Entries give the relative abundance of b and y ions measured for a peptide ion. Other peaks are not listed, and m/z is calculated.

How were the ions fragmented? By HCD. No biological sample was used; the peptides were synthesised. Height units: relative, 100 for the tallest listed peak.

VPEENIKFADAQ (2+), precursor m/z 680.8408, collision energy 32
[147.076,91] <y1>
[197.128,20] <b2>
[218.114,35] <y2>
[326.171,8] <b3>
[333.140,8] <y3>
[404.178,6] <y4>
[455.214,7] <b4>
[514.774,5] <b9²⁺>
[551.246,12] <y5>
[569.257,14] <b5>
[572.288,5] <b10²⁺>
[607.806,3] <b11²⁺>
[631.307,100] <y11²⁺>
[679.341,43] <y6>
[682.341,18] <b6>
[792.425,15] <y7>
[810.436,6] <b7>
[906.468,18] <y8>
[957.504,5] <b8>
[1028.541,7] <b9>
[1035.510,25] <y9>
[1143.568,5] <b10>
[1164.553,21] <y10>
[1214.605,4] <b11>
[1261.606,8] <y11>

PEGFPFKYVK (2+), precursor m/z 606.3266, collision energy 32
[147.113,29] <y1>
[227.103,62] <b2>
[246.181,15] <y2>
[284.124,61] <b3>
[391.234,8] <y6²⁺>
[409.245,26] <y3>
[431.193,24] <b4>
[483.740,5] <b8²⁺>
[528.245,7] <b5>
[537.340,15] <y4>
[557.800,5] <y9²⁺>
[675.314,9] <b6>
[684.408,7] <y5>
[781.461,100] <y6>
[803.409,10] <b7>
[928.529,11] <y7>
[966.472,6] <b8>
[985.551,61] <y8>
[1065.540,10] <b9>
[1114.593,38] <y9>

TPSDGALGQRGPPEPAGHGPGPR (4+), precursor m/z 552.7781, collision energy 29
[175.119,3] <y1>
[199.108,36] <b2>
[286.140,3] <b3>
[310.667,18] <y6²⁺>
[339.178,15] <y7²⁺>
[401.167,6] <b4>
[423.222,100] <y9²⁺>
[426.246,27] <y4>
[483.267,58] <y5>
[520.760,15] <b11²⁺>
[522.934,12] <y16³⁺>
[536.270,6] <y11²⁺>
[560.629,18] <y17³⁺>
[569.286,6] <b12²⁺>
[575.948,6] <b18³⁺>
[584.308,15] <y18³⁺>
[584.797,9] <y12²⁺>
[594.955,6] <b19³⁺>
[603.315,39] <y19³⁺>
[613.307,6] <y13²⁺>
[617.812,3] <b13²⁺>
[620.326,9] <y6>
[641.658,33] <y20³⁺>
[670.668,91] <y21³⁺>
[677.348,21] <y7>
[682.334,33] <b14²⁺>
[691.358,6] <y14²⁺>
[703.019,21] <y22³⁺>
[748.385,12] <y8>
[755.387,6] <y15²⁺>
[766.379,9] <b16²⁺>
[783.898,36] <y16²⁺>
[794.889,9] <b17²⁺>
[840.440,21] <y17²⁺>
[845.438,27] <y9>
[904.469,12] <y19²⁺>
[974.480,3] <y10>
[1071.533,3] <y11>

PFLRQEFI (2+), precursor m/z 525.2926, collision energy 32
[132.102,45] <y1>
[245.128,13] <b2>
[279.170,15] <y2>
[386.211,51] <b6²⁺>
[514.314,14] <b4>
[642.372,10] <b5>
[692.373,21] <y5>
[771.415,85] <b6>
[805.457,86] <y6>
[952.525,100] <y7>

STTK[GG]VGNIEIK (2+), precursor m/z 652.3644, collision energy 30
[147.113,22] <y1>
[189.087,11] <b2>
[260.197,29] <y2>
[389.239,14] <y3>
[502.324,6] <y4>
[507.801,21] <y8²⁺>
[532.273,11] <b4>
[558.325,52] <y9²⁺>
[608.848,7] <y10²⁺>
[616.366,8] <y5>
[631.341,13] <b5>
[673.388,100] <y6>
[688.362,2] <b6>
[772.456,86] <y7>
[802.405,2] <b7>
[915.489,4] <b8>
[1014.594,22] <y8>
[1044.532,6] <b9>
[1115.642,17] <y9>
[1157.616,3] <b10>

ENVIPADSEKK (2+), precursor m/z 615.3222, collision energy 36
[147.113,3] <y1>
[244.093,61] <b2>
[275.208,9] <y2>
[343.161,38] <b3>
[387.703,6] <y7²⁺>
[404.250,2] <y3>
[456.245,1] <b4>
[491.282,11] <y4>
[606.309,5] <y5>
[677.346,5] <y6>
[774.399,100] <y7>
[887.483,16] <y8>
[986.552,5] <y9>

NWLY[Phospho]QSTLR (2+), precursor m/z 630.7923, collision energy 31
[175.119,14] <y1>
[288.203,6] <y2>
[301.130,30] <b2>
[389.251,6] <y3>
[414.214,15] <b3>
[476.283,14] <y4>
[480.731,5] <y7²⁺>
[573.771,9] <y8²⁺>
[604.341,22] <y5>
[847.371,81] <y6>
[960.455,100] <y7>

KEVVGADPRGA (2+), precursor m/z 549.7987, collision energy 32
[258.145,4] <b2>
[357.213,9] <b3>
[400.230,100] <y4>
[456.282,6] <b4>
[584.340,1] <b6>
[643.316,11] <y7>
[699.367,27] <b7>
[742.384,9] <y8>
[841.453,9] <y9>
[970.495,5] <y10>